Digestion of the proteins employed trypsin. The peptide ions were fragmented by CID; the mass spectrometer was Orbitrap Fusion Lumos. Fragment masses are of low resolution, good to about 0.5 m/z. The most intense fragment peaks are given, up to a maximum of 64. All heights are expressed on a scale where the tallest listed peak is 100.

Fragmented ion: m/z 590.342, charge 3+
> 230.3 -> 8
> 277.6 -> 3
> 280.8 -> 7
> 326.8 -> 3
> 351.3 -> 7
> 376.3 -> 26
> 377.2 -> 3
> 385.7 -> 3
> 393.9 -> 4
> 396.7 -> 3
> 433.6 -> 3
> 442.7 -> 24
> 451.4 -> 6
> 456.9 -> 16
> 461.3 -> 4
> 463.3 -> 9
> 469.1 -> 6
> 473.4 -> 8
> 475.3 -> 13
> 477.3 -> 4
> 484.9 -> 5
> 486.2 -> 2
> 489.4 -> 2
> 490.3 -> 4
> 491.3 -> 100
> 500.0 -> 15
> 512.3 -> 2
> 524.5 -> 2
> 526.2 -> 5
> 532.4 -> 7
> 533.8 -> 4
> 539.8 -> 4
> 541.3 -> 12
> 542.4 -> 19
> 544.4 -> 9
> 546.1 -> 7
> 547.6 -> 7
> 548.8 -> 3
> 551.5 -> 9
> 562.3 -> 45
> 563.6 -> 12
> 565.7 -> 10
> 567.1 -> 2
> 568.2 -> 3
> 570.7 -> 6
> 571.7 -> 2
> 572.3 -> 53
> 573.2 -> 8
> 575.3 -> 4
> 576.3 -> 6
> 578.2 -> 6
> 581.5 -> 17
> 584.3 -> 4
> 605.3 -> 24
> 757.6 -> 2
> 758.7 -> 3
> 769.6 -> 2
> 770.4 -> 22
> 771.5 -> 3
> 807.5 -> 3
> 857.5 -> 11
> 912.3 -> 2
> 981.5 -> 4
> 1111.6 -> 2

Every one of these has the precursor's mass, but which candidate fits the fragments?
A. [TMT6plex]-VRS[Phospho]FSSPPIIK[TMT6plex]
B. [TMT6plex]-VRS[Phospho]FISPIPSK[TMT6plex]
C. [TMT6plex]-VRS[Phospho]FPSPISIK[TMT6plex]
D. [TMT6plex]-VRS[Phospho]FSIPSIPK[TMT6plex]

[TMT6plex]-VRS[Phospho]FISPIPSK[TMT6plex], labeled B. Series b and y, matched ions: 7 for A, 14 for B, 8 for C and 10 for D.

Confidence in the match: 0.99
What each peak is:
- 277.6: b3-98^2+
- 351.3: b4-98^2+
- 376.3: y1
- 377.2: y1 13C
- 385.7: y5^2+
- 451.4: b6-98^2+
- 456.9: b5^2+
- 463.3: y2
- 491.3: b6-18^2+
- 500.0: b7-98^2+ or b6^2+
- 542.4: y3-18
- 605.3: b8^2+ or b9-98^2+
- 770.4: y5
- 771.5: y5 13C
- 857.5: y6
- 912.3: b5
- 981.5: b6-18
- 1111.6: b8-98